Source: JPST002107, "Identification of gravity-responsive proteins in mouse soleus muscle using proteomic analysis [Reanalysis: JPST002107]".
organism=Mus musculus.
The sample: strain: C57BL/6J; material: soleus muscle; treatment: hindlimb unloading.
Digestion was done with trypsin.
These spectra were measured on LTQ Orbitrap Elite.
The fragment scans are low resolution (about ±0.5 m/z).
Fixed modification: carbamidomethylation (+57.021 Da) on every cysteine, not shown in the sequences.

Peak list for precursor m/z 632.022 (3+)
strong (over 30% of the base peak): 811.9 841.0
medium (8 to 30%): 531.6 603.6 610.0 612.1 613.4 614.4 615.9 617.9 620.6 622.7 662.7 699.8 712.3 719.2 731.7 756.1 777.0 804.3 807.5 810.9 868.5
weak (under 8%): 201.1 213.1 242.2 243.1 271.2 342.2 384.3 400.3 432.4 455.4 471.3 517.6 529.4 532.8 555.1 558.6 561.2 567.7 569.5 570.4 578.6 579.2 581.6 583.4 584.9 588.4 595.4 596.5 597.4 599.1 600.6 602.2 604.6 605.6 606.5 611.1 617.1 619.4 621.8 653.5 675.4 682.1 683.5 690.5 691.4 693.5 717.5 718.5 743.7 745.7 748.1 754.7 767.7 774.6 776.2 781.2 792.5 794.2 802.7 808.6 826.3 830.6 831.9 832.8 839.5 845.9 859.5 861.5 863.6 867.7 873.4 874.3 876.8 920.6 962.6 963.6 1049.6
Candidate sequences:
1. [+43.0058]-VQLLHSQNTSLINQKK	85%
Modified residues: carbamylation on the N-terminus; Formula: C81H140N26O26; Theoretical neutral mass: 1893.0432 Da; Cleavages seen: 6 of 15; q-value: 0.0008
Peak annotations:
- b2+, 271.2
- b3+, 384.3
- y12++, 699.8
- y13++, 756.1
- b14++, 810.9
- y7+, 830.6
- b8+, 963.6